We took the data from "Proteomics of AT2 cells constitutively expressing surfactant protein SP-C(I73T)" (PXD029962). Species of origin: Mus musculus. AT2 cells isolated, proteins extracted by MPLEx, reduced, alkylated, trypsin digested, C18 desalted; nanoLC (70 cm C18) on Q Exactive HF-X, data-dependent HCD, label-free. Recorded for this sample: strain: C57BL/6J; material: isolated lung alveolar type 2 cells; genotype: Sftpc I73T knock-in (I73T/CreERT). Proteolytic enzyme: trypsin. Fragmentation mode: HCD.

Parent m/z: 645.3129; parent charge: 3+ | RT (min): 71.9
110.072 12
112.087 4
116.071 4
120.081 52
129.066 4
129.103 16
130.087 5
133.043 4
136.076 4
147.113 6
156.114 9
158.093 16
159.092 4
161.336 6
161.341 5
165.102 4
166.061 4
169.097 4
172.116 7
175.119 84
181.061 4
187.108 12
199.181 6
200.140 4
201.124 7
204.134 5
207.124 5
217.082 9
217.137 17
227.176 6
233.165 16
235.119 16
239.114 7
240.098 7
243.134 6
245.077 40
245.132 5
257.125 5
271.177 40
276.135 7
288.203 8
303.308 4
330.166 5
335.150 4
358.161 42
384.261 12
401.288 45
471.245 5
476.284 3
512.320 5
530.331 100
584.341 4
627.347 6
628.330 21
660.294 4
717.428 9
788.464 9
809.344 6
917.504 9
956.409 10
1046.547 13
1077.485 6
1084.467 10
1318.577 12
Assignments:
110.072,imm. H
112.087,imm. R-17
120.081,imm. F
133.043,imm. C(cam)
158.093,y1-17
175.119,y1
233.165,a2
335.150,y2
809.344,y6
956.409,y7
1084.467,y8
1318.577,y10
Suggested sequence: LFQQVPHQFC(cam)NTVC(cam)R
Reliability: good, 90%
PTMs: carbamidomethylation on C10 and carbamidomethylation on C14; Chemical formula: C84H128N26O23S2; Observed mass: 1932.917 Da